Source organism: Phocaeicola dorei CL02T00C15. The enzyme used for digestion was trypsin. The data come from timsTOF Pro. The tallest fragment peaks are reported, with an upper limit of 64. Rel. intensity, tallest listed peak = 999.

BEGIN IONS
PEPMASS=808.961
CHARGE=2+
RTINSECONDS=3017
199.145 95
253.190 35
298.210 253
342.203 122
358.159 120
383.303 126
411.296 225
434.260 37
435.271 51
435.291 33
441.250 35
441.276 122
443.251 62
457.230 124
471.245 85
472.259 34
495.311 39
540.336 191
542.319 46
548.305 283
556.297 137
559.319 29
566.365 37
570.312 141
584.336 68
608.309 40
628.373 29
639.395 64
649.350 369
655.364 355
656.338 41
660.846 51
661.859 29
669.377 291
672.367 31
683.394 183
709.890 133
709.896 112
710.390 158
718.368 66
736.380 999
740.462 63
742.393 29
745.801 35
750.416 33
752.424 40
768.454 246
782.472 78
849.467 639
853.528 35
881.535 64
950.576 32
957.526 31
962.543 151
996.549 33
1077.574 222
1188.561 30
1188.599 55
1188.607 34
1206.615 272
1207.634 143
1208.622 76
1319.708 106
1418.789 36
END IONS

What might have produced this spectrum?
  VVVIEDLISTGGSSLK, very high

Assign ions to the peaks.
434.260,y4
548.305,y6
649.350,y7
736.380,y8
849.467,y9
962.543,y10
1077.574,y11
1206.615,y12
1319.708,y13
1418.789,y14
709.890,y14++
199.145,b2
298.210,b3
411.296,b4
540.336,b5
655.364,b6
768.454,b7
881.535,b8
718.368,y8-H2O
1188.607,y12-H2O
750.416,y15-H2O++
383.303,a4
342.203,internal VIE
358.159,internal IED
457.230,internal VIED
471.245,internal IEDL
710.390,y14++ M+1

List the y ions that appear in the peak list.
y4, y6, y7, y8, y9, y10, y11, y12, y13 and y14.

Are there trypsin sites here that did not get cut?
None present.